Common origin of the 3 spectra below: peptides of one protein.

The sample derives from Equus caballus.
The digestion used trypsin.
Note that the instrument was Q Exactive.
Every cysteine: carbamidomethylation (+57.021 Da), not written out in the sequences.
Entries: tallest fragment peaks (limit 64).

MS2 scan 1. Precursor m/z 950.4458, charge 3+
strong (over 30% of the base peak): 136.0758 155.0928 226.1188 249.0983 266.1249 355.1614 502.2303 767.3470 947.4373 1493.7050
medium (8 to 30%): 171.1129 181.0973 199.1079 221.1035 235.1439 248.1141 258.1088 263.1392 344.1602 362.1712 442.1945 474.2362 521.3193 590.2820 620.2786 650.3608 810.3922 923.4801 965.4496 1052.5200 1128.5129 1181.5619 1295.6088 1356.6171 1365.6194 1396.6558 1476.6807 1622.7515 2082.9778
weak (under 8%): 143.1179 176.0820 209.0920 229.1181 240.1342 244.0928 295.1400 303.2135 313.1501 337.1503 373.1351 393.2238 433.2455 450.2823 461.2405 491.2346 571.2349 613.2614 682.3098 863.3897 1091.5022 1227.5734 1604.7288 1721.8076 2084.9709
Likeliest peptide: HQPQEFPTYVEPTNEEICEAFRK
Confidence in the match: 0.99
Fragment ions:
Y immonium 136.08
int. PT-CO 171.11
int. PT-H2O 181.10
int. PT 199.11
int. QP 226.12
int. VE 229.12
int. YV-CO 235.14
int. NE 244.09
b2-H2O 248.11
b2-NH3 249.10
int. QE 258.11
int. YV 263.14
b2 266.12
int. PTN-H2O 295.14
y2 303.21
int. PTN 313.15
int. PQE-H2O 337.15
int. PTY-H2O 344.16
int. PQE 355.16
int. PTY 362.17
int. NEE 373.14
int. EPTN 442.19
y3 450.28
int. PTYV 461.24
b4 491.23
int. PQEF 502.23
y4 521.32
int. PTNEE 571.23
int. PTYVE 590.28
b5 620.28
y5 650.36
b6 767.35
y6 810.39
y7 923.48
b8-H2O 947.44
b8 965.45
y8 1052.52
b9 1128.51
y9 1181.56
b10 1227.57
y10 1295.61
b11 1356.62
y11 1396.66
y12-NH3 1476.68
y12 1493.71
y13-H2O 1604.73
y13 1622.75
y14 1721.81
y17 2082.98

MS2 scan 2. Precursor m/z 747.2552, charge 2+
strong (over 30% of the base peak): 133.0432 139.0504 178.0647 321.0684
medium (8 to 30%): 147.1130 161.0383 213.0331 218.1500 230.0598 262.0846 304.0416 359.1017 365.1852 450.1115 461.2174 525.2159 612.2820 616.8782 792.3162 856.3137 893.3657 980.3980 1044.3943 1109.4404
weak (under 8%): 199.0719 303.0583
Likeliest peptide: CCESTSEDCM(ox)AK
Confidence in the match: 0.99
Fragment ions:
a1 133.04
y1 147.11
y2 218.15
b2-H2O 303.06
b2 321.07
y3 365.19
b3 450.11
y4-CH4SO 461.22
y4 525.22
y7-CH4SO 792.32
y7 856.31
y8-CH4SO 893.37
y9-CH4SO 980.40
y9 1044.39
y10-CH4SO 1109.44

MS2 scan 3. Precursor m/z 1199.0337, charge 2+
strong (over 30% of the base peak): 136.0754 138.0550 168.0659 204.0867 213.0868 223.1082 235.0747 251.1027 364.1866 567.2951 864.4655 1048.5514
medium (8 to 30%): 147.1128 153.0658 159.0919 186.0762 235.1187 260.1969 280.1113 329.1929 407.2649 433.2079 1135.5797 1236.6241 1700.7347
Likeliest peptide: SYLSM(ox)VGSCCTSPSPTVCFLK
Confidence in the match: 0.99
Fragment ions:
Y immonium 136.08
y1 147.11
a2 223.11
int. SM(ox) 235.07
b2 251.10
y2 260.20
b3 364.19
y3 407.26
b4-H2O 433.21
y4 567.30
y7 864.47
y9 1048.55
y10 1135.58
y11 1236.62
y15 1700.73

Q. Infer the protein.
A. Vitamin D-binding protein (GC, F6T0P6).

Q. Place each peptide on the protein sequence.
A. HQPQEFPTYVEPTNEEICEAFRK (142-164), SYLSMVGSCCTSPSPTVCFLK (195-215), CCESTSEDCMAK (279-290).

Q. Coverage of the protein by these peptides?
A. Residues covered: 56; residues in the protein: 488; coverage: 11%.